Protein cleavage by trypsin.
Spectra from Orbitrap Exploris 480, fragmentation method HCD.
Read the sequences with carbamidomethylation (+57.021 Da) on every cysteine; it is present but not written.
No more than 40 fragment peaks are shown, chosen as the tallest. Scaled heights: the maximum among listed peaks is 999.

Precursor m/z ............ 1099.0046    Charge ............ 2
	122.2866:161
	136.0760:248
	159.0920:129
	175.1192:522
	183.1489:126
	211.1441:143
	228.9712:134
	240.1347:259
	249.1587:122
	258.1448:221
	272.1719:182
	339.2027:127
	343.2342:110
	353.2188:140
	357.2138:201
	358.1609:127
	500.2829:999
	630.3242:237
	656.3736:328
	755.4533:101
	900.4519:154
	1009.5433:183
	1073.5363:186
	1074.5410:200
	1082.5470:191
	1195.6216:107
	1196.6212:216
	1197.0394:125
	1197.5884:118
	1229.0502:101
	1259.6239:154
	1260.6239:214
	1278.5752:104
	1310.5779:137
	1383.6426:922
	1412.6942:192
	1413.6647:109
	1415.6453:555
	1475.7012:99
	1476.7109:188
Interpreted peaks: 175.1192 = y1 +R, 500.2829 = y4 +PVE, 656.3736 = y6 +GV, 755.4533 = y7 +V, 1073.5363 = y10 +GNM[+15.9949], 1259.6239 = y11 +W, 630.3242 = y11++, 1475.7012 = y13 +SE, 1009.5433 = y10-CH4SO, 1195.6216 = y11-CH4SO, 249.1587 = a2, 353.2188 = int(VGVP), 136.0760 = imm(Y), 159.0920 = imm(W), 1074.5410 = y10 13C, 1260.6239 = y11 13C
Best match: LYDGSWSEWGNM[+15.9949]VGVPVER
Conf.: 90%
Alternatives: none in contention
PTMs: oxidation on M12
Elemental formula: C98H141N25O31S
Precursor error: +0.0 ppm
Backbone bonds with an ion: 7 of 18
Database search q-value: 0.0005
Residues the ladder does not order: L1-W6, S7-E8, G10-M12, G14-V15, P16-E18